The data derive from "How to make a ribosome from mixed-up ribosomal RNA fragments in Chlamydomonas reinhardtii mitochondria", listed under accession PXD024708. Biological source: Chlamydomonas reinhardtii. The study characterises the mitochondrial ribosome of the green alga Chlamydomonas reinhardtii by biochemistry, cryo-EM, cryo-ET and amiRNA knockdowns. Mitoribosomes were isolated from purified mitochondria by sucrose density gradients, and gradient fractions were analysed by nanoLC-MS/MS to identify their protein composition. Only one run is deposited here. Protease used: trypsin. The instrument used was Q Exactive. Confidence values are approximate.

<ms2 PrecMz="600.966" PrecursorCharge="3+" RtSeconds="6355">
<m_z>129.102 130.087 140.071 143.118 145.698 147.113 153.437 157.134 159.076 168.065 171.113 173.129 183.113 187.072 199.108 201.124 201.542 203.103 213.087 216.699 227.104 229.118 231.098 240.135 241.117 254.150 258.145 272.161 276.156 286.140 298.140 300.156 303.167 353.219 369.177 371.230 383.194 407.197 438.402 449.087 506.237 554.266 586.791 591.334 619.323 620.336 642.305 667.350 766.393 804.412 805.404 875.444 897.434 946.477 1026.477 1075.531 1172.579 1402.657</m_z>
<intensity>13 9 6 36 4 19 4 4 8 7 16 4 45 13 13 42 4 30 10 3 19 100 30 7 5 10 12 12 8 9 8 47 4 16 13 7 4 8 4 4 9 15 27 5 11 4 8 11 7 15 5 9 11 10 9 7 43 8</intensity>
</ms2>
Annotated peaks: y1 +K (147.113) | y2 +E (276.156) | y3 +M (407.197) | y4 +F (554.266) | y5 +L (667.350) | y6 +H (804.412) | y7 +A (875.444) | y8 +A (946.477) | y9 +E (1075.531) | y10 +P (1172.579) | y10^2 (586.791) | y12 +TE (1402.657) | b2 +LD (229.118) | b3 +A (300.156) | y1-H2O (129.102) | y1-NH3 (130.087) | y2-H2O (258.145) | y11-H2O^2 (642.305) | a2 (201.124) | a3 (272.161) | internal AV-CO (143.118) | internal DA-CO (159.076) | internal AV (171.113) | internal DA (187.072) | internal EP-CO (199.108) | internal TE-CO (203.103) | internal TE-H2O (213.087) | internal EP (227.104) | internal TE (231.098) | internal DAV (286.140) | internal PEA (298.140) | internal PEAA (369.177) | internal PEAAH (506.237) | internal PEAAHL (619.323)
Match: LDAVTEPEAAHLFMEK
Match confidence: 99%
Modifications: none
Chemical formula: C80H125N19O26S
Bond coverage: 13 of 15
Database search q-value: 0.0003
Source protein: Uncharacterized protein (CHLRE_03g196150v5, A0A2K3DYN2)
Location: 75-90
Protein's organism: Chlamydomonas reinhardtii